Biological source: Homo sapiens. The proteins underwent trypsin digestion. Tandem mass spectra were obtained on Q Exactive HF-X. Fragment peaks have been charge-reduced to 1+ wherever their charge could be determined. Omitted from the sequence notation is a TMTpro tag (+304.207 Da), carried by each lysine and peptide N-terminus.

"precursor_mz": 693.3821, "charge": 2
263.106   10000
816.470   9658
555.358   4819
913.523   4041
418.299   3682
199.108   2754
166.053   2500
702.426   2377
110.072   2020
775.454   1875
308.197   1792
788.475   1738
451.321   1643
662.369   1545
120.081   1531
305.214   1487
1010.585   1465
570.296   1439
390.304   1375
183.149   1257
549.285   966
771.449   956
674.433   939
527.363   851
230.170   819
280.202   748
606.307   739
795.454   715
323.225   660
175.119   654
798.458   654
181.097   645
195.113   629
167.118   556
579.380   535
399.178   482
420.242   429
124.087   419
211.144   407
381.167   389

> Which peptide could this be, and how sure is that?
- IHFNPPLPM[Oxidation], confident, 98%

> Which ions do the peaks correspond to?
110.072 [imm. H], 120.081 [imm. F], 166.053 [y1], 167.118 [internal-PP-28], 183.149 [internal-PL-28], 195.113 [internal-PP], 199.108 [y2-64], 211.144 [internal-PL], 263.106 [y2], 305.214 [whole tag], 308.197 [internal-PPL], 390.304 [a1], 399.178 [internal-HFN], 418.299 [b1], 527.363 [a2], 555.358 [b2], 570.296 [y5], 674.433 [a3], 702.426 [b3], 788.475 [a4], 798.458 [b4-18], 816.470 [b4], 913.523 [b5]

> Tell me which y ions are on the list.
y1, y2 and y5.